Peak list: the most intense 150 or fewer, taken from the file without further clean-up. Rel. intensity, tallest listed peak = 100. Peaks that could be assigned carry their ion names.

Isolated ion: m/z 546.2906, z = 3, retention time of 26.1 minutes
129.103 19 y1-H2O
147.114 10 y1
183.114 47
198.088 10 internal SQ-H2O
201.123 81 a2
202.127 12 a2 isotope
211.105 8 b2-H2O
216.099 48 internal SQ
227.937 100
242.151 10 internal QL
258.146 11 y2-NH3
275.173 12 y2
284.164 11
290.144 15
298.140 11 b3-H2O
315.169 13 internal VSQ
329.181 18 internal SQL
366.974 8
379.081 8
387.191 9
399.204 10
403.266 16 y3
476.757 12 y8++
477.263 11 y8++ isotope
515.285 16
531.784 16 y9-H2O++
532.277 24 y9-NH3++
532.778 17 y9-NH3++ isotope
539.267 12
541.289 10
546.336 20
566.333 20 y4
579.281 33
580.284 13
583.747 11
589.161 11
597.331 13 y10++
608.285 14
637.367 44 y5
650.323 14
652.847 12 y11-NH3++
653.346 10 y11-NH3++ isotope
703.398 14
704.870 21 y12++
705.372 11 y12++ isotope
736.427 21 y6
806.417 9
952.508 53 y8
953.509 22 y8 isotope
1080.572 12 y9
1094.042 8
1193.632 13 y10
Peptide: EVSQLQSEVAYKQK, 99%
PTMs: none
Precursor mass error: +1.9 ppm
Matched intensity: 61%
Observed mass: 1635.850 Da
Order not fixed by the main ion series: E1-V2, S3-Q4, S7-E8

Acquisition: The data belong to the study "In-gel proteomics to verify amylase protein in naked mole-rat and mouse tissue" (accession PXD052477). Species listed for the study: Mus musculus and Heterocephalus glaber. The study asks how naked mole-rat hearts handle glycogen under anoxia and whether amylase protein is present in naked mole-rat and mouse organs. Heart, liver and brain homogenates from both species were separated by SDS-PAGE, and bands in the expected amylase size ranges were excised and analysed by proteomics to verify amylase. Recorded for this sample: extract: in-gel tryptic digest. enzyme=trypsin. Fragmentation was carried out by HCD, with Orbitrap Exploris 480 as the instrument.